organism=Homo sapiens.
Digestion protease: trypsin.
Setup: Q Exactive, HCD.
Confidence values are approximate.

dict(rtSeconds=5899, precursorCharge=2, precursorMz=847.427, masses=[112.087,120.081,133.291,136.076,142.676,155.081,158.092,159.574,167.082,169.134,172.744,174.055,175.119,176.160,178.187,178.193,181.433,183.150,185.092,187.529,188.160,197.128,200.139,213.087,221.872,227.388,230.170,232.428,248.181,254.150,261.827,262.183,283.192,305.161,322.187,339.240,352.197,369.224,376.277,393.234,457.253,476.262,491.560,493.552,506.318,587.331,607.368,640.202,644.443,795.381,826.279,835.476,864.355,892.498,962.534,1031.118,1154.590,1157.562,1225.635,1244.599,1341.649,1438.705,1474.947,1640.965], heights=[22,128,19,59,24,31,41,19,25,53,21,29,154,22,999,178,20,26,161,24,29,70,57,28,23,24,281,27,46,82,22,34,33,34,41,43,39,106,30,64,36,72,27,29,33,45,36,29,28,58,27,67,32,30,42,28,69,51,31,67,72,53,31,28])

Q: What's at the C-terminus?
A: Arginine (R)

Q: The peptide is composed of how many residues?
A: Residues: 12.

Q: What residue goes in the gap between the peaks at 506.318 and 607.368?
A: gap=101.050; residue=threonine (T); residue mass=101.048

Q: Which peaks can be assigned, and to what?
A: y1 = 175.12, y2 = 322.19, b1 = 393.23, b2 = 506.32, b3 = 607.37, b5 = 835.48, b6 = 892.50, b8 = 1154.59, b9 = 1225.64, y1-NH3 = 158.09, y2-NH3 = 305.16, y4-CH4SO = 476.26, y7-CH4SO = 795.38, R-NH3 immonium = 112.09, F immonium = 120.08, Y immonium = 136.08, intact tag = 230.17

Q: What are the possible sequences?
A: (+229.16)-YLTLDGFDAM(+15.99)FR [0.99]